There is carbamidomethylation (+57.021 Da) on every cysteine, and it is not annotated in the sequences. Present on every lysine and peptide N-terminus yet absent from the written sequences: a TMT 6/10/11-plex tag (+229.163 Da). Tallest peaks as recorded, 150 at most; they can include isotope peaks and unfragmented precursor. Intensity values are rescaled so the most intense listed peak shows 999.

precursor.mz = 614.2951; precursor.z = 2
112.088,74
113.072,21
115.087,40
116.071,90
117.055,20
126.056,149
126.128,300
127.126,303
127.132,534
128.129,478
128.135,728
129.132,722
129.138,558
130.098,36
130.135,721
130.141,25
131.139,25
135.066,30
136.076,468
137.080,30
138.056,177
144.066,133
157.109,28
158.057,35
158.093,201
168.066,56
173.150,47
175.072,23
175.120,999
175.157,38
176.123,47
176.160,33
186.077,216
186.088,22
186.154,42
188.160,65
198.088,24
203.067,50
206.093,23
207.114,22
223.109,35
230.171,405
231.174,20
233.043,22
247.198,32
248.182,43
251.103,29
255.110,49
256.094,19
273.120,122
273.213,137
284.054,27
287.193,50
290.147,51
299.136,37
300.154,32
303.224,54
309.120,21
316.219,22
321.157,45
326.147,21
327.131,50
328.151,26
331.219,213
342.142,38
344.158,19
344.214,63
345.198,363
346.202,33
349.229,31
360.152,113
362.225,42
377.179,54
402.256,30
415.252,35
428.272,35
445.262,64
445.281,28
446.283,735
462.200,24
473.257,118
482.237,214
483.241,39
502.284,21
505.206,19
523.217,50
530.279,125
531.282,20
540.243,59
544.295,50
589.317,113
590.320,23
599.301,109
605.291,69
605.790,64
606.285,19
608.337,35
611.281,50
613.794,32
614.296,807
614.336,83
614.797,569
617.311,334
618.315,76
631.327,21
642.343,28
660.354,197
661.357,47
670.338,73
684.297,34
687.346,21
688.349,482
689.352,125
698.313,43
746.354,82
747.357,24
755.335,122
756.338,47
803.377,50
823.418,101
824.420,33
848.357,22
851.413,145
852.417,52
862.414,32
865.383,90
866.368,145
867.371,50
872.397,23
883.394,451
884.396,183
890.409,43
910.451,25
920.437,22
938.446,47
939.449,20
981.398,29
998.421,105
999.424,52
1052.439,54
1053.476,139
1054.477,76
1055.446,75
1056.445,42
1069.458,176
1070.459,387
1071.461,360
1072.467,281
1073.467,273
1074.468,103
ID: DQGSAYSN[Deamidated]R [very strong, 99%]
PTMs: deamidation on N8 | Molecular formula: C47[13C]4H79N14[15N]O20 | Monoisotopic mass: 1226.5730 Da | Mass error: +2.1 ppm | Protein: CD276 antigen (Cd276, Q8VE98) | Position in protein: 84-92 | Neutral mass: 1226.576 Da
Identified fragments:
  175.120 y1
  614.296 precursor^2
  128.135 tag reporter
  129.132 tag reporter
  130.135 tag reporter
  614.797 precursor^2+i
  129.138 tag reporter
  127.132 tag reporter
  688.349 b5
  128.129 tag reporter
  136.076 imm(Y)
  883.394 y8
  230.171 tag ion
  345.198 b1
  617.311 b4
  127.126 tag reporter
  126.128 tag reporter
  158.093 y1-NH3
  660.354 a5
  884.396 y8+i
  851.413 b6
  866.368 y8-NH3
  1053.476 b8
  530.279 b3
  689.352 b5+i
  273.120 y2-NH3
  755.335 y7
  473.257 b2
  360.152 y3-NH3
  589.317 a4
  599.301 b4-H2O
  823.418 a6
  865.383 y8-H2O
  1054.477 b8+i
  618.315 b4+i
  112.088 imm(R-NH3)
  670.338 b5-H2O
  605.291 precursor-H2O^2
  605.790 precursor-H2O^2+i
  445.262 a2
  540.243 y4
  377.179 y3
  852.417 b6+i
  290.147 y2
  203.067 internal SN[Deamidated]
  523.217 y4-NH3
  867.371 y8-NH3+i
  611.281 y5
  176.123 y1+i
  756.338 y7+i
  661.357 a5+i
  938.446 b7
  698.313 y6
  223.109 internal YS-CO
  824.420 a6+i
  346.202 b1+i
  137.080 imm(Y)+i
  251.103 internal YS
  157.109 y1-H2O
  131.139 tag reporter
  130.141 tag reporter
  910.451 a7
  175.072 internal SN[Deamidated]-CO
  590.320 a4+i
  920.437 b7-H2O
  186.088 internal QG
  502.284 a3
  531.282 b3+i
  231.174 tag ion+i
  939.449 b7+i
  344.158 internal QGSA
  606.285 precursor-H2O^2+2i

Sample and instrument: The sample was sourced from Mus musculus. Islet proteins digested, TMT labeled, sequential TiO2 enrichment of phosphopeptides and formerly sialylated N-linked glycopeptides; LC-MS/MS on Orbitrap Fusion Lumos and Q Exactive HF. Sample conditions: strain: C57BL/6J; material: pancreatic islets.